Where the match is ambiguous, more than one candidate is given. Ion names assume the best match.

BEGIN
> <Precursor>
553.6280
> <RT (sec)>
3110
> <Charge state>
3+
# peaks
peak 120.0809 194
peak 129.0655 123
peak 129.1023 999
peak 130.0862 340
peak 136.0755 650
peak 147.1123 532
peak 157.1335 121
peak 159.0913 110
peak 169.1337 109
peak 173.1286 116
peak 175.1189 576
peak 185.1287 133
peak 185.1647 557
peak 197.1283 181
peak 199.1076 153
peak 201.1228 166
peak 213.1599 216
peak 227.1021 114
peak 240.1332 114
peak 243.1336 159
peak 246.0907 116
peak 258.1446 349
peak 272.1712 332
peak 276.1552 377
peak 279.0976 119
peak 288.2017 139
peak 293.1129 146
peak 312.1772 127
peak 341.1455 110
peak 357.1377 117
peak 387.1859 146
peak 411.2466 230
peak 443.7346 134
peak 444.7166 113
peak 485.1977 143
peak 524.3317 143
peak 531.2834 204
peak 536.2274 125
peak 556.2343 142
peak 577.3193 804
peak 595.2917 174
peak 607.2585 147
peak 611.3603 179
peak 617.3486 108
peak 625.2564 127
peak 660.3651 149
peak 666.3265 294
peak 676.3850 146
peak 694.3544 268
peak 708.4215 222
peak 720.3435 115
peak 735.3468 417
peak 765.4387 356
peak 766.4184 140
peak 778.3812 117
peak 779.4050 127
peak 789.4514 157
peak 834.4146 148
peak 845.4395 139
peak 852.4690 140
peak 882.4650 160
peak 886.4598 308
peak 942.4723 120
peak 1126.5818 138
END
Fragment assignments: 129.10: y1-H2O, 130.09: y1-NH3, 147.11: y1, 159.09: immonium W, 258.14: y2-H2O, 276.16: y2, 387.19: y3-H2O, 617.35: y5, 882.47: y7
Peptide candidates:
#1 KPVEHWHQLVEEK [strong]
PTMs: none | Chemical formula: C76H115N21O21 | Calculated mass: 1657.8576 Da | Cleavages seen: 4 of 12 | Neutral mass: 1657.862 Da | Order not shown by the fragments: K1-W6, H7-Q8, L9-E11

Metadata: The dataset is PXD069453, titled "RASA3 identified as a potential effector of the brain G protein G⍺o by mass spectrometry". Species of origin: Mus musculus. Experimental condition: material: whole brain lysate immunoprecipitate; treatment: anti-Gαo IP, GTPγS; dose: 100 µM nucleotide; extract: gel plug in-gel tryptic digest. enzyme=trypsin. Tandem mass spectra were obtained on Q Exactive Plus by means of HCD fragmentation.